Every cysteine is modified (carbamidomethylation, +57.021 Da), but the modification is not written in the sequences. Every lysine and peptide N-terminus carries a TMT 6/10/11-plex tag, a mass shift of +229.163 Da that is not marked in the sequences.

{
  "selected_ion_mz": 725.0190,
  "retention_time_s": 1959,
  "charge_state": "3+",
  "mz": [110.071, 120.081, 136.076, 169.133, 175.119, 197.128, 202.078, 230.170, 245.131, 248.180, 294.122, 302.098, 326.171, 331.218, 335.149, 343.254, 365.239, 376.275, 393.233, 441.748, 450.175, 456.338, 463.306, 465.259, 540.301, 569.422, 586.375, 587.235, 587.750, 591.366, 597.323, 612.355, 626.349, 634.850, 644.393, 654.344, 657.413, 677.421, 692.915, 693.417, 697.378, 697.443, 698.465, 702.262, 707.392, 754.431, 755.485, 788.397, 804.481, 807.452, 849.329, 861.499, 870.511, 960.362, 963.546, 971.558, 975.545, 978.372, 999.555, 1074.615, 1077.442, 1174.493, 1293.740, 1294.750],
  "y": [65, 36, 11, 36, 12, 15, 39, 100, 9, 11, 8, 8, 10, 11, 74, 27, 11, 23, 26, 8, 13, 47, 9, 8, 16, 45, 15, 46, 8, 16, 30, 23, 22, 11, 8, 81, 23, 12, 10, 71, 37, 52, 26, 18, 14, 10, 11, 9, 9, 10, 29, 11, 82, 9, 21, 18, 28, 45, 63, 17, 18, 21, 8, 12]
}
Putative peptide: LIIEGDEPVEFDHDCR
Chance of being right: 0.99
Formula: C91[13C]4H146N23[15N]O32S
Calculated mass: 2172.0360 Da
Mass error: -0.4 ppm
Matched intensity: 54%
Cleavages seen: 15 of 15
Source protein: Succinate dehydrogenase/fumarate reductase iron-sulfur subunit (EU348_04615, A0A411DJE8)
Residues: 44-59
Residues whose order the peaks leave open: none
Identified fragments: H immonium (110.07); F immonium (120.08); int PV-CO (169.13); y(1) (175.12); int PV (197.13); whole tag (230.17); y(4)++ (294.12); int EGD (302.10); int EPV (326.17); y(2) (335.15); b(1) (343.25); y(3) (450.18); b(2) (456.34); b(3) (569.42); y(4) (587.24); y(9)++ (587.75); b(4) (698.47); y(5) (702.26); b(5) (755.49); y(6) (849.33); b(6) (870.51); y(7)-H2O (960.36); a(7) (971.56); y(7) (978.37); b(7) (999.56); y(8) (1077.44); y(9) (1174.49)

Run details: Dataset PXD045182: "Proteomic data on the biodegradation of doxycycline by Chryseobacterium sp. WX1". The sample is from Chryseobacterium sp. P567. Sample details: strain: WX1; material: cells; time: 24 h; medium: doxycycline degradation medium. The sample was digested using trypsin. Spectra were recorded on Orbitrap Exploris 480 using HCD fragmentation.